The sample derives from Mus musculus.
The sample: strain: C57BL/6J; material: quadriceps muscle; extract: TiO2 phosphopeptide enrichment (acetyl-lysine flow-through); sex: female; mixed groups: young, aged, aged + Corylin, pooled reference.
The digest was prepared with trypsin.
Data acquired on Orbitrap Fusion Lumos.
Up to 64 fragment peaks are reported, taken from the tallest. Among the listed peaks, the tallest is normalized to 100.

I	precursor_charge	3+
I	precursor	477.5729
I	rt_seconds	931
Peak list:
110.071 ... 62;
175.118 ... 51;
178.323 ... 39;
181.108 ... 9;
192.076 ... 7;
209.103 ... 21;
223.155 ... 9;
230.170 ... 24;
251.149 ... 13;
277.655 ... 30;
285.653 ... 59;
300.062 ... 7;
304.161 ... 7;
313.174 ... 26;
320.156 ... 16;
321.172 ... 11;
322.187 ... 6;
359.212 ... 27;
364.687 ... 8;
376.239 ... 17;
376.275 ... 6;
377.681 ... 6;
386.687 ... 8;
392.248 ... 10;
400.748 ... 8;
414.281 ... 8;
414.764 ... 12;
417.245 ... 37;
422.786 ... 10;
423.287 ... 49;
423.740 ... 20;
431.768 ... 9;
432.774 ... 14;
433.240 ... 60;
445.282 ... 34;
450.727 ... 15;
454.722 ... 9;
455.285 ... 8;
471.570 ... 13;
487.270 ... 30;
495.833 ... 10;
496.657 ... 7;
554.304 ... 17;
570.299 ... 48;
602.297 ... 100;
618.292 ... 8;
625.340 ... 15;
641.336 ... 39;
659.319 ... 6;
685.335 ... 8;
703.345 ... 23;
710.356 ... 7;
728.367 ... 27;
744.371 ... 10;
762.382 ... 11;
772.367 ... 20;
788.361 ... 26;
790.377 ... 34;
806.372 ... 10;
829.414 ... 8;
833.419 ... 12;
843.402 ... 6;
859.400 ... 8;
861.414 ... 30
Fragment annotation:
* 110.071 = imm H
* 175.118 = y1+
* 230.170 = tag ion
* 285.653 = y4++
* 304.161 = y2+
* 321.172 = y5++
* 359.212 = b1+
* 364.687 = y6++
* 417.245 = y3+
* 471.570 = precursor-H2O+++
* 487.270 = b2+
* 570.299 = y4+
* 602.297 = b3+
* 641.336 = y5+
* 685.335 = b4-H2O+
* 703.345 = b4+
* 710.356 = y6-H2O+
* 728.367 = y6+
* 762.382 = a5+
* 772.367 = b5-H2O+
* 790.377 = b5+
* 829.414 = y7+
* 833.419 = a6+
* 843.402 = b6-H2O+
* 861.414 = b6+
Call: (+229.16)-EQDTSAH(+15.99)LER (confidence 0.70); anything else (confidence 0.30)